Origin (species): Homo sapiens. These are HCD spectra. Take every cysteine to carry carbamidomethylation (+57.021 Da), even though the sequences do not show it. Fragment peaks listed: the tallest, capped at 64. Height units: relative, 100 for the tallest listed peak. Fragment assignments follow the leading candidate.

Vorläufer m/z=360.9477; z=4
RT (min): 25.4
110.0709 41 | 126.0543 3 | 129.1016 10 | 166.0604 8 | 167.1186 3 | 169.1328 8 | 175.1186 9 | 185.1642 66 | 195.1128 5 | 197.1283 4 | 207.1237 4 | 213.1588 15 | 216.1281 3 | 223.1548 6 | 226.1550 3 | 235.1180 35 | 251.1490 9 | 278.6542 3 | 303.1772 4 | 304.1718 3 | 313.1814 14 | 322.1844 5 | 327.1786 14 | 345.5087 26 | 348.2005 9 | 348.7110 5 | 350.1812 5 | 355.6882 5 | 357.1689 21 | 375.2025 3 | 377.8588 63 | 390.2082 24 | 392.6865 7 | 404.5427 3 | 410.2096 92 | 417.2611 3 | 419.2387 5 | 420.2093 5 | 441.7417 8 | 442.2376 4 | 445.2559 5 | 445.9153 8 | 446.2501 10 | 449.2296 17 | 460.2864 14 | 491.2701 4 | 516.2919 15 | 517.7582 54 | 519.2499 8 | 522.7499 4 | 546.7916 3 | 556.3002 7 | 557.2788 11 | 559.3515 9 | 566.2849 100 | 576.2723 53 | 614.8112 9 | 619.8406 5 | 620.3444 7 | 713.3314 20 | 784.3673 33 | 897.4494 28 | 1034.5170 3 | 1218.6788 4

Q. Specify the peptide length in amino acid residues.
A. 14 residues.

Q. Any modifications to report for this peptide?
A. No modification to report.

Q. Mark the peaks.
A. 110.0709 (imm. H), 167.1186 (internal PP-CO), 169.1328 (internal VP-CO), 175.1186 (y1), 185.1642 (a2), 195.1128 (internal PP), 197.1283 (internal VP), 207.1237 (internal PH-CO), 213.1588 (b2), 223.1548 (internal HL-CO), 235.1180 (internal PH), 251.1490 (internal HL), 303.1772 (y3), 322.1844 (internal HLA), 345.5087 (y10^3+), 348.2005 (internal PHL), 357.1689 (y7^2+), 377.8588 (y11^3+), 390.2082 (y4), 392.6865 (y8^2+), 410.2096 (y12^3+), 419.2387 (internal PHLA), 445.2559 (internal PPHL), 449.2296 (y9^2+), 516.2919 (internal PPHLA), 517.7582 (y10^2+), 519.2499 (y5), 556.3002 (internal PHLAH), 557.2788 (y11-H2O^2+), 566.2849 (y11^2+), 576.2723 (y6), 614.8112 (y12^2+), 713.3314 (y7), 784.3673 (y8), 897.4494 (y9), 1034.5170 (y10)

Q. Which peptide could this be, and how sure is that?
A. IVPPHLAHGESGAR (very strong, 99%)

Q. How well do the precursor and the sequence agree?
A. From the calculated m/z, 360.9481, an error of -1.1 ppm follows.

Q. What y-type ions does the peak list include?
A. y1, y3, y4, y5, y6, y7, y8, y9, y10, y11 and y12.

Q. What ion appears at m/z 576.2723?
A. m/z 576.2723: y6, the last 6 residues (GESGAR), charge 1+.